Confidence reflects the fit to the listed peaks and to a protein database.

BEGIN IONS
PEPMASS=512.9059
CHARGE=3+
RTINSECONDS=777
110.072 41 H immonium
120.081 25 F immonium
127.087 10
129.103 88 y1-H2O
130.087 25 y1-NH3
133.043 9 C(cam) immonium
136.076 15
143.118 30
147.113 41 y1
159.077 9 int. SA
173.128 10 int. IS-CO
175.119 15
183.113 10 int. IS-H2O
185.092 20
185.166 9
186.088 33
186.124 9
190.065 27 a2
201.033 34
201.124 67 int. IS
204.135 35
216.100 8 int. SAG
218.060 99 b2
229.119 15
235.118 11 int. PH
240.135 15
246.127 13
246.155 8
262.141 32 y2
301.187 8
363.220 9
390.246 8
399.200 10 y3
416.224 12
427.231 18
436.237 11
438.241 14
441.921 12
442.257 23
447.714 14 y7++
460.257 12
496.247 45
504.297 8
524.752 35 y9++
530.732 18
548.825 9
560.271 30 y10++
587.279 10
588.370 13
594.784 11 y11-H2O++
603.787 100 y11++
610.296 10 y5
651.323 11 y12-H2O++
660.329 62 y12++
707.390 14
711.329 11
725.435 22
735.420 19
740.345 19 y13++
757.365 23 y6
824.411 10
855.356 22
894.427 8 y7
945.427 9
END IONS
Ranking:
1. GC[+57.0215]ISAGPHFNPHDK	0.99
Modified residues: carbamidomethylation on C2; Formula: C66H97N21O20S; Calculated monoisotopic mass: 1535.6939 Da; Precursor error: +1.3 ppm; Matched intensity: 58%; Bonds covered: 11 of 13; Protein: Superoxide dismutase [Cu-Zn] (sod1, O73872); Protein positions: 57-70; Measured neutral mass: 1535.696 Da; Residues the ladder does not order: G6-P7, N10-P11

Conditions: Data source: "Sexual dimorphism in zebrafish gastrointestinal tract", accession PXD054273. The sample is from Danio rerio. Recorded for this sample: material: gastrointestinal tract. The digest was prepared with trypsin. Data were collected with HCD fragmentation on Q Exactive HF.